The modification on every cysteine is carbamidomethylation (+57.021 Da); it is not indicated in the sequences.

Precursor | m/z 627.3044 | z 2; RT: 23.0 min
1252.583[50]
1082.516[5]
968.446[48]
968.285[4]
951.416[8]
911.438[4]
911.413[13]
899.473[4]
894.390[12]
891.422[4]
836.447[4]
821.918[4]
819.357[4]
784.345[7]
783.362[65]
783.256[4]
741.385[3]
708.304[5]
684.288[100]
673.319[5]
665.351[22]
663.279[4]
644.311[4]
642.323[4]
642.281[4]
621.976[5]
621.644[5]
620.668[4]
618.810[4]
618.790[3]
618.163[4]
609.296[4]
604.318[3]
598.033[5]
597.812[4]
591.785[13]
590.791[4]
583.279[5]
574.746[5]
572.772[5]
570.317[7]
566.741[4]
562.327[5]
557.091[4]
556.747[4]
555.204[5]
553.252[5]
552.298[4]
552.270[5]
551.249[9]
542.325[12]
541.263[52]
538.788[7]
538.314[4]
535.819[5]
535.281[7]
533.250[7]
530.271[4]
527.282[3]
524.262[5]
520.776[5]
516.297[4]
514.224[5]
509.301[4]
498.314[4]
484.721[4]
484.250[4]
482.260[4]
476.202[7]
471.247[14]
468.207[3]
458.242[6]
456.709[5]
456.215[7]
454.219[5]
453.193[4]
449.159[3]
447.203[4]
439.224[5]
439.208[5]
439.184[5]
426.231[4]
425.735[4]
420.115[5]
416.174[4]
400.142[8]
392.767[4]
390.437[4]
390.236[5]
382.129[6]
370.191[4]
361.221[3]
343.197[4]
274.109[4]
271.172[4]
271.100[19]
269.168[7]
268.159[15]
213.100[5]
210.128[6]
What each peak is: y3 +DHE 400.14, y6 +GNI 684.29, y7 +V 783.36, y8 +Q 911.41, y8^2 456.22, y9 +G 968.45, y9^2 484.72, y10^2 +L 541.26, y11^2 +T 591.79, b4 343.20, b5 +Q 471.25, b6 +V 570.32, b8 +GN 741.39, y3-H2O 382.13, y8-NH3 894.39, y8-H2O^2 447.20, y9-NH3 951.42, y9-NH3^2 476.20, y11-NH3^2 583.28, b3-H2O 268.16, b5-NH3 454.22, b9-H2O 836.45, a6 542.33, prec-NH3^2 618.79
Likeliest peptide: ATLGQVGNIDHE
Certainty: almost certain, 99%
Modified residues: none
Molecular formula: C52H84N16O20
Calculated monoisotopic mass: 1252.6048 Da
Precursor mass error: -8.4 ppm
Matched intensity: 50%
Cleavages seen: 8 of 11
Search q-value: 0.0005
Order not shown by the fragments: G7-N8, D10-E12

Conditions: The protease used was trypsin.